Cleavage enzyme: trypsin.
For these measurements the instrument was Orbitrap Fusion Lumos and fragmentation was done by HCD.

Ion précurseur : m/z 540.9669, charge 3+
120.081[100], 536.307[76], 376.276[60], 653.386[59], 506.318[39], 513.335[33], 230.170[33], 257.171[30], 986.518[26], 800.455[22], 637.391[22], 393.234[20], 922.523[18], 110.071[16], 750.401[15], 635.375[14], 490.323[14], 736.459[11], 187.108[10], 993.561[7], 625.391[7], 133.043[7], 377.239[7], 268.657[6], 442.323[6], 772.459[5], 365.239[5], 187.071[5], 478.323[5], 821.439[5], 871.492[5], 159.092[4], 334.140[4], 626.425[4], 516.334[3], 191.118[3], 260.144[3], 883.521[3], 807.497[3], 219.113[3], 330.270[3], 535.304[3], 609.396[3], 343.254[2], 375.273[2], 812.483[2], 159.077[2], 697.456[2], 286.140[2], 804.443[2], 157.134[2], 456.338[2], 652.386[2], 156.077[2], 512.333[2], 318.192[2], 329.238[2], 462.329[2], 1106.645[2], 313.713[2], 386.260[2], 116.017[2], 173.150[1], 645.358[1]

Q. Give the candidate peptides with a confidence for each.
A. (tmt)-YLFFADVC(cam)K(tmt), 99%

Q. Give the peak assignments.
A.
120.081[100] [immonium F], 536.307[76] [y2], 376.276[60] [y1], 653.386[59] [b3], 506.318[39] [b2], 513.335[33] [?], 230.170[33] [whole tag], 257.171[30] [?], 986.518[26] [b6], 800.455[22] [b4], 637.391[22] [?], 393.234[20] [b1], 922.523[18] [?], 110.071[16] [?], 750.401[15] [y4], 635.375[14] [y3], 490.323[14] [?], 736.459[11] [?], 187.108[10] [?], 993.561[7] [?], 625.391[7] [a3], 133.043[7] [immonium C(cam)], 377.239[7] [?], 268.657[6] [y2^2], 442.323[6] [?], 772.459[5] [a4], 365.239[5] [a1], 187.071[5] [int AD], 478.323[5] [a2], 821.439[5] [y5], 871.492[5] [b5], 159.092[4] [?], 334.140[4] [int FAD], 626.425[4] [?], 516.334[3] [?], 191.118[3] [int FA-CO], 260.144[3] [y2-NH3^2], 883.521[3] [?], 807.497[3] [?], 219.113[3] [int FA], 330.270[3] [?], 535.304[3] [?], 609.396[3] [?], 343.254[2] [?], 375.273[2] [?], 812.483[2] [?], 159.077[2] [int AD-CO], 697.456[2] [?], 286.140[2] [int ADV], 804.443[2] [?], 157.134[2] [?], 456.338[2] [?], 652.386[2] [?], 156.077[2] [?], 512.333[2] [?], 318.192[2] [y3^2], 329.238[2] [?], 462.329[2] [?], 1106.645[2] [?], 313.713[2] [?], 386.260[2] [?], 116.017[2] [?], 173.150[1] [?], 645.358[1] [?]
Probable co-eluting peptide: (tmt)-FLFVADAIHK(tmt), 3+, precursor 540.33. Ions: b2 490.323, y2 513.335, y3 626.425, b3 637.391, y4 697.456, b4 736.459, b5 807.497, y5 812.483, y6 883.521, b6 922.523, b7 993.561, b8 1106.645